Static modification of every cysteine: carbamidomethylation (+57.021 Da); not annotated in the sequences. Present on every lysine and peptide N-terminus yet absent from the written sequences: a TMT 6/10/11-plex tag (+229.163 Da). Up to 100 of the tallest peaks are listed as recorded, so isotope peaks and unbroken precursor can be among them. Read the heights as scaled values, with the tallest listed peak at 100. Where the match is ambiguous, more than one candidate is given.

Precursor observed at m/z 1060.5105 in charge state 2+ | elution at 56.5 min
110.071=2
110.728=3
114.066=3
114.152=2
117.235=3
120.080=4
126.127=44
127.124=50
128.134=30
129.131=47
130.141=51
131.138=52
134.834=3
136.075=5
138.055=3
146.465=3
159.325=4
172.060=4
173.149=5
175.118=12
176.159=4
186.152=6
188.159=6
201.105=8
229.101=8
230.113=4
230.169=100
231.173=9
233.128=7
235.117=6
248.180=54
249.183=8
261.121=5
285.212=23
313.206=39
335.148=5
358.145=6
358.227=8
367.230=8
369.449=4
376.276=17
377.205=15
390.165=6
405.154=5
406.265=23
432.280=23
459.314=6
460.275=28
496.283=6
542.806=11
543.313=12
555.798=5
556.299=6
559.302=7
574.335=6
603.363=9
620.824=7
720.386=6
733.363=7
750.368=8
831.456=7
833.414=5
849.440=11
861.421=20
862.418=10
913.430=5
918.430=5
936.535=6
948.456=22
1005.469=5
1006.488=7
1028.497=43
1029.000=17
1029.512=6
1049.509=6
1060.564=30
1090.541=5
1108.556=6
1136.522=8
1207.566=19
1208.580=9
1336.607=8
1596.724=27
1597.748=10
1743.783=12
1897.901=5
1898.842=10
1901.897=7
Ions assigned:
ion	m/z
F immonium	120.080
tag reporter	126.127
tag reporter	127.124
tag reporter	128.134
tag reporter	129.131
tag reporter	130.141
tag reporter	131.138
Y immonium	136.075
y1	175.118
whole tag	230.169
whole tag isotope	231.173
y2	335.148
b1	377.205
int. PYE	390.165
y3-NH3	405.154
b2-CH4SO	460.275
a2	496.283
b4-CH4SO	720.386
b5	913.430
y9	948.456
prec-CH4SO²⁺	1028.497
prec-CH4SO²⁺ isotope	1029.000
y10	1049.509
y11	1136.522
y12	1207.566
y12 isotope	1208.580
y13	1336.607
y15	1596.724
y16	1743.783
First choice: M(ox)FPYEASTPTGISASCR
Confidence: good, 90%
Modified residues: oxidation on M1; Formula: C88[13C]4H143N22[15N]O30S2; Calculated mass: 2118.9917 Da; Share of listed intensity explained: 55%; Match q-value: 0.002

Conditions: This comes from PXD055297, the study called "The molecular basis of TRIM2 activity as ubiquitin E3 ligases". Organisms in this study: Homo sapiens and Mus musculus. Conditions of this sample: method: TMT isobaric labelling, high pH reversed-phase fractionation, nanoLC-MS/MS DDA; fraction: fraction 11. Proteins were digested with trypsin. Dissociation method: HCD.